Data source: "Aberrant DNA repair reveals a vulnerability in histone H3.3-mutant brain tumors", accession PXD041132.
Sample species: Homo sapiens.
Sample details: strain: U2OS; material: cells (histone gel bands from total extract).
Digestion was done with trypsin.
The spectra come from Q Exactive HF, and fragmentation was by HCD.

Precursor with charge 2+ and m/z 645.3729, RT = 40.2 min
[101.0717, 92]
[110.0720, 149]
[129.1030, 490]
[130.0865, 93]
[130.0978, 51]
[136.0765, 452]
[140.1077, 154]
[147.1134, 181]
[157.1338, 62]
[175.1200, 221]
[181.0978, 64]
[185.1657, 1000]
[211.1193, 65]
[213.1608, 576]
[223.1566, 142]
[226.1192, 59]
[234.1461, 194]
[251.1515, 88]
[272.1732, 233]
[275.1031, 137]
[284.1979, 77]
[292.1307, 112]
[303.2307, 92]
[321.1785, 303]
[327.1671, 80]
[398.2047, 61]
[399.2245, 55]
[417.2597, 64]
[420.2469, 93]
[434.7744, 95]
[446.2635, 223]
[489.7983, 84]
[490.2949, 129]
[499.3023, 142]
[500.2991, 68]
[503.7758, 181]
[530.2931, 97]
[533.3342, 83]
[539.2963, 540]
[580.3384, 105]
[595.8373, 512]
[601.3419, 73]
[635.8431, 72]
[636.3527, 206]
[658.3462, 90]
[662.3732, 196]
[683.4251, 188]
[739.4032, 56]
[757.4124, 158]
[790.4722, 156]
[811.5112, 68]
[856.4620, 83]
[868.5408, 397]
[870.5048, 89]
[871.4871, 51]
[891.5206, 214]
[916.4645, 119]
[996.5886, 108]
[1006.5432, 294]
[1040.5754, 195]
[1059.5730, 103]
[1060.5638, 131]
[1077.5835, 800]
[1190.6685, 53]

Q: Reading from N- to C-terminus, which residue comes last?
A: It is lysine (K).

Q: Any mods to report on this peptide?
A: Modifications to report: none.

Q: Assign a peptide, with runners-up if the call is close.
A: VLADTKELVSSK
Conf.: 90%

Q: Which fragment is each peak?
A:
129.1030  y1-H2O
130.0865  y1-NH3
147.1134  y1
185.1657  a2
213.1608  b2
234.1461  y2
284.1979  b3
321.1785  y3
399.2245  b4
420.2469  y4
446.2635  y8++
503.7758  y9++
530.2931  y10-H2O++
533.3342  y5
539.2963  y10++
595.8373  y11++
662.3732  y6
739.4032  b7-H2O
757.4124  b7
790.4722  y7
870.5048  b8
891.5206  y8
1006.5432  y9
1059.5730  y10-H2O
1060.5638  y10-NH3
1077.5835  y10
1190.6685  y11

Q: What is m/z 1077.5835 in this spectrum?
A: What appears at m/z 1077.5835 is y10, namely the last 10 residues (ADTKELVSSK), charge 1+.

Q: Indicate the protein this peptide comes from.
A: Perilipin-3 (PLIN3, O60664), residues 117 to 128.

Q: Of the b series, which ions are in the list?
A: b2, b3, b4, b7 and b8.